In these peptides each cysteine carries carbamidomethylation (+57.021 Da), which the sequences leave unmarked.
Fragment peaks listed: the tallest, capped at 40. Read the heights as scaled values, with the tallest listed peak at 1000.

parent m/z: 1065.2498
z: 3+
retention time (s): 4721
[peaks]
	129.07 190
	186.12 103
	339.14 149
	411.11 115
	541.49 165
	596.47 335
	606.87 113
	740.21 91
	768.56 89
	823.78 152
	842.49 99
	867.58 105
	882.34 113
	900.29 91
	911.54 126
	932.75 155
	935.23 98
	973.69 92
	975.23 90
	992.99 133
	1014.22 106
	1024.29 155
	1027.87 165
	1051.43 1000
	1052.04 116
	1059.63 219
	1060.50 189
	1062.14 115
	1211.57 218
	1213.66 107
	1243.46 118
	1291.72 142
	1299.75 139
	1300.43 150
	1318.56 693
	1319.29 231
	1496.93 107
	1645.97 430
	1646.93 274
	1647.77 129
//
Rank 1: [Carbamyl]-AASGTKPNALQQPLKPSPELAAIVGDNPLPR, 30%
Precursor neutral mass: 3192.728 Da
Assigned peaks:
186.12 → b2
596.47 → y5
768.56 → y7
823.78 → y16++ or b16++
867.58 → y8
935.23 → y18-H2O++
975.23 → b29+++
992.99 → y19++
1051.43 → y10
1059.63 → precursor-H2O+++
1213.66 → b24++
1299.75 → b26++
1318.56 → y25++
1645.97 → y16 or b16

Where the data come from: The sample material stems from Methylorubrum extorquens PA1. Experimental condition: strain: PA1; material: bacterial cells. The proteins had been digested by trypsin. Instrument: Orbitrap Fusion, HCD. Fragments were measured at unit resolution, so match them within 0.5 m/z.